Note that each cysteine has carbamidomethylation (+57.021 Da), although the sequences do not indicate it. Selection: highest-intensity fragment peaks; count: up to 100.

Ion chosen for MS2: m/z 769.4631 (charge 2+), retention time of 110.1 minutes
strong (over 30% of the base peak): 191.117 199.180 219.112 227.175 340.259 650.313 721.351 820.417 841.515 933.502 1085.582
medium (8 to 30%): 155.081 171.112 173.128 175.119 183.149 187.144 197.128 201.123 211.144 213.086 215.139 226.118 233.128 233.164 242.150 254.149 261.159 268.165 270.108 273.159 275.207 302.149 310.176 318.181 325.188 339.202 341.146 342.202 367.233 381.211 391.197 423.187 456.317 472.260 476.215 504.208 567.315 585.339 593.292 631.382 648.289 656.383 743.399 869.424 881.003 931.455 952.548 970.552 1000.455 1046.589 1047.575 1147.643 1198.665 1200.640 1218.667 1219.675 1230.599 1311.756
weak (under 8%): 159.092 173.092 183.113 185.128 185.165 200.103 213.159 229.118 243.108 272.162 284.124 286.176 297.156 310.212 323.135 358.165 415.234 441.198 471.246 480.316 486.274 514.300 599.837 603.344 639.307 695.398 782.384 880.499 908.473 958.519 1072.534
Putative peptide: LLLLDEPLGALDKK
Match probability: 0.99
Formula: C71H124N16O21 | Calculated monoisotopic mass: 1536.9127 Da | Explained intensity: 32% | Cleavages seen: 7 of 13 | Protein: Spermidine/putrescine import ATP-binding protein PotA (potG, Q5LMU4) | Residues: 168-181 | Organism: Ruegeria pomeroyi | Measured neutral mass: 1536.912 Da | Residues whose order the peaks leave open: P7-L8, G9-D12
Identified fragments:
227.175: b2
199.180: a2
841.515: y8
1085.582: y10
340.259: b3
1198.665: y11
1311.756: y12
970.552: y9
268.165: internal PLG
275.207: y2
567.315: internal PLGALD
631.382: y6
656.383: y12^2+
242.150: internal LGA
339.202: internal PLGA
342.202: internal LLD
952.548: y9-18
471.246: internal LLDE
599.837: y11^2+
Likely also present: FAVATLIVAGPDAYK (2+, m/z 768.43): b2 219.112, y2 310.176, b3 318.181, y3 381.211, y5 593.292, y6 650.313, y7 721.351, y8 820.417, y9 933.502, y10 1046.589, y12 1218.667

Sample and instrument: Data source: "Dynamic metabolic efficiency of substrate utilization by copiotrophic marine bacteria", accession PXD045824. Organisms in this study: Alteromonas macleodii and Ruegeria pomeroyi DSS-3. The sample: strain: DSS-3; material: cells; medium: acetate. The enzyme used for digestion was trypsin. The experiment used Orbitrap Fusion as its mass spectrometer.